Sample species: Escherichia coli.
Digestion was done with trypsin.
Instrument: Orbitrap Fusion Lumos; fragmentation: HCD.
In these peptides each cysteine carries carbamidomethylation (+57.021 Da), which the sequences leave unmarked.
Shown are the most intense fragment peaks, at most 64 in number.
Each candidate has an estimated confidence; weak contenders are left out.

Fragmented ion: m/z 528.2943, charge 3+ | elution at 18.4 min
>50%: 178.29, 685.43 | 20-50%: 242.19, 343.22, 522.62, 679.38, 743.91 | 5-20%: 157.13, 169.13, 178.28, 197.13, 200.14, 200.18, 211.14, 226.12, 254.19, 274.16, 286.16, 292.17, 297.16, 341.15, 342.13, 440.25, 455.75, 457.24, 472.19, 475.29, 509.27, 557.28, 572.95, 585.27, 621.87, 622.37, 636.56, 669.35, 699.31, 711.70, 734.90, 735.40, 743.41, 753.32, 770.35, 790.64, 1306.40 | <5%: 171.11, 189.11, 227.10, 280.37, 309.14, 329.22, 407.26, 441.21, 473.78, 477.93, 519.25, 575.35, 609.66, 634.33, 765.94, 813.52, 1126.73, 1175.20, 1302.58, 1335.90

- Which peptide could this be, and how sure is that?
  PQDMINAKPISAAVK 99%

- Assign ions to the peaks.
  171.11 (int(AV)) | 200.14 (int(AK)) | 211.14 (int(PI)) | 226.12 (b2+) | 341.15 (b3+) | 343.22 (y7++) | 407.26 (y8++) | 440.25 (int(PISAA)) | 441.21 (b8-NH3++) | 472.19 (b4+) | 475.29 (y5+) | 522.62 (p-NH3+++) | 557.28 (a5+) | 585.27 (b5+) | 621.87 (y12++) | 622.37 (y12++ isotope) | 669.35 (b13++) | 679.38 (y13++) | 685.43 (y7+) | 699.31 (b6+) | 734.90 (y14-NH3++) | 735.40 (y14-NH3++ isotope) | 743.41 (y14++) | 743.91 (y14++ isotope) | 753.32 (b7-NH3+) | 770.35 (b7+) | 813.52 (y8+)

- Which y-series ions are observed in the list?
  y5, y7, y8, y12, y13 and y14.

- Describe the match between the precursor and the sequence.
  That is an error of +3.9 ppm, since the calculated m/z is 528.2922.

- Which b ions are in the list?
  b2, b3, b4, b5, b6, b7 and b13.